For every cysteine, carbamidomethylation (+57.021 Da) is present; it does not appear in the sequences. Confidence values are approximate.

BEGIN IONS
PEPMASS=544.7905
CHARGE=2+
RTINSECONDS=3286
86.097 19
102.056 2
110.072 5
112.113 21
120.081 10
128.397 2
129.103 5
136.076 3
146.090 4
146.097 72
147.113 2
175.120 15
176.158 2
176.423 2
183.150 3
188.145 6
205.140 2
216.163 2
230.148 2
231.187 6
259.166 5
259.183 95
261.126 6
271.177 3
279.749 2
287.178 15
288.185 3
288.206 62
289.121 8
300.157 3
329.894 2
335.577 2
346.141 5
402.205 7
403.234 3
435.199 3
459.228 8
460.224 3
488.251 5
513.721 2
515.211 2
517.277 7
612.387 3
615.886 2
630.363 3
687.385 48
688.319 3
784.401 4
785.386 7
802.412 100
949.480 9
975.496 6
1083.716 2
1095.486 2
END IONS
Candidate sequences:
1. (+26)-IFDGLNDIR: 0.70
Identified fragments:
  86.097 immonium L/I
  112.113 a1
  120.081 immonium F
  175.120 y1
  259.183 a2
  271.177 y2-NH3
  287.178 b2
  288.206 y2
  402.205 b3
  403.234 y3
  459.228 b4
  517.277 y4
  630.363 y5
  687.385 y6
  784.401 y7-H2O
  785.386 y7-NH3
  802.412 y7
  949.480 y8

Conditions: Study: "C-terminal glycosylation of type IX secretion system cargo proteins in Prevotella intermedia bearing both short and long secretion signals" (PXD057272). The sample was taken from Prevotella intermedia ATCC 25611 = DSM 20706. Digestion was done with trypsin. The instrument used was Orbitrap Fusion Lumos.